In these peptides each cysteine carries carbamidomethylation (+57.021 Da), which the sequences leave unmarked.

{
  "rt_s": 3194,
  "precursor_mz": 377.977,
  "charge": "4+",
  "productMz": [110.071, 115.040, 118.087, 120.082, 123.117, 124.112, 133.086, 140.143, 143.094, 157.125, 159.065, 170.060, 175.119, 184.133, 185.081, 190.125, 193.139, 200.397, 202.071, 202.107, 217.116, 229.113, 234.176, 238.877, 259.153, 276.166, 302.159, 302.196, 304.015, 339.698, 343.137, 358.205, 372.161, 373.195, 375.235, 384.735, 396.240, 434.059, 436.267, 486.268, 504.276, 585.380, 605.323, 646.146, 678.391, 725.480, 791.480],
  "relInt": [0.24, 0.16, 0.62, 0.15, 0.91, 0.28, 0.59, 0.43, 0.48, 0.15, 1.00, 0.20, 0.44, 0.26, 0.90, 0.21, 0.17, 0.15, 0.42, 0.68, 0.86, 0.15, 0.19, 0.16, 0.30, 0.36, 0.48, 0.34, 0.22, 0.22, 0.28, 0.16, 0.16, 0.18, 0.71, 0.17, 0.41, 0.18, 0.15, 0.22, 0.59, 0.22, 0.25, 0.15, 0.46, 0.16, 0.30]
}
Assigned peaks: y1 +R 175.119; y2 +T 276.166; y3 +V 375.235; y4 +E 504.276; y5 +T 605.323; b4 436.267; b6 +LE 678.391; b6(2+) 339.698; b7 +L 791.480; b7(2+) 396.240; b8(3+) +L 302.196; y3-NH3 358.205; y4-H2O 486.268; imm. H 110.071
Match: KGHILELLTEVTR (prob. 0.99)
Calculated monoisotopic mass: 1507.8722 Da
Share of listed intensity explained: 29%
Bond coverage: 8 of 12
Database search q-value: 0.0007
Protein: Caspase-14 (CASP14, P31944)
Protein's organism: Homo sapiens
Precursor neutral mass: 1507.879 Da

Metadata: Species of origin: Homo sapiens. Proteolysis was carried out with trypsin. The instrument in this experiment was Q Exactive; ions were fragmented by HCD.